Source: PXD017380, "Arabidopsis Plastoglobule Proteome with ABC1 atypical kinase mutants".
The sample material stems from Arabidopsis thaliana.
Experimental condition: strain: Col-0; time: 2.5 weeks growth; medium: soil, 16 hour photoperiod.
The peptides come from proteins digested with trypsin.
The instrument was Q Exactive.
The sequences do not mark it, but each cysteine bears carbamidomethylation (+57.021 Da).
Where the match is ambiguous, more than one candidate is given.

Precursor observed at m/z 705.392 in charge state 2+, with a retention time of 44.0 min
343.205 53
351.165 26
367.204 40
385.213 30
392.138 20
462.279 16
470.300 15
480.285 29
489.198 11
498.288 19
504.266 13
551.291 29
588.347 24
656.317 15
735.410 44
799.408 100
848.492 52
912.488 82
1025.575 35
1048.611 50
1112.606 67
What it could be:
#1 PSLSLLFTSLM[Oxidation]GK [99%]
Modified residues: oxidation on M11; Calculated mass: 1408.7636 Da; Matched intensity: 80%; Backbone bonds with an ion: 6 of 12
Peak assignments: y3 = 351.165, b4-H2O = 367.204, b4 = 385.213, a5 = 470.300, b5-H2O = 480.285, b5 = 498.288, y5 = 551.291, y7-CH4SO = 735.410, y7 = 799.408, y8-CH4SO = 848.492, y8 = 912.488, y9 = 1025.575, y10-CH4SO = 1048.611, y10 = 1112.606